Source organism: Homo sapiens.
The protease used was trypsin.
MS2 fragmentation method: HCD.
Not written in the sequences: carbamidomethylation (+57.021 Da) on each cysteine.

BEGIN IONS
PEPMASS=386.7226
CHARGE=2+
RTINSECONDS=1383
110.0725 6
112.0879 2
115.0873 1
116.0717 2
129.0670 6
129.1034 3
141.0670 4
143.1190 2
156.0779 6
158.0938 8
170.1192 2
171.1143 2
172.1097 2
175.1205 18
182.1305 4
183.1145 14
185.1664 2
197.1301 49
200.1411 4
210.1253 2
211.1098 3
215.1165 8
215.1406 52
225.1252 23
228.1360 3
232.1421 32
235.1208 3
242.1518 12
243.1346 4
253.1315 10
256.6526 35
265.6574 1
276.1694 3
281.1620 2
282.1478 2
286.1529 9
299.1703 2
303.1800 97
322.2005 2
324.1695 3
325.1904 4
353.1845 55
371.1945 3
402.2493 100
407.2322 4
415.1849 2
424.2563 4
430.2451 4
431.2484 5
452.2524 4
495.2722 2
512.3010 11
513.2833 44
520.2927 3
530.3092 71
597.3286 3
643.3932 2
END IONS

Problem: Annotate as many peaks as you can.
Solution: 175.1205 = y1, 232.1421 = y2, 303.1800 = y3, 402.2493 = y4, 530.3092 = y5, 265.6574 = y5(2+), 643.3932 = y6, 322.2005 = y6(2+), 243.1346 = b2, 371.1945 = b3, 158.0938 = y1-NH3, 215.1165 = y2-NH3, 286.1529 = y3-NH3, 513.2833 = y5-NH3, 225.1252 = b2-H2O, 353.1845 = b3-H2O, 452.2524 = b4-H2O, 215.1406 = a2, 129.0670 = internal-AG, 143.1190 = internal-VA-CO, 171.1143 = internal-VA, 200.1411 = internal-QV-CO, 228.1360 = internal-QV, 242.1518 = internal-LQ, 112.0879 = immonium R-NH3

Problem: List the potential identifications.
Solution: ELQVAGR (99%)

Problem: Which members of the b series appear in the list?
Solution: b2 and b3.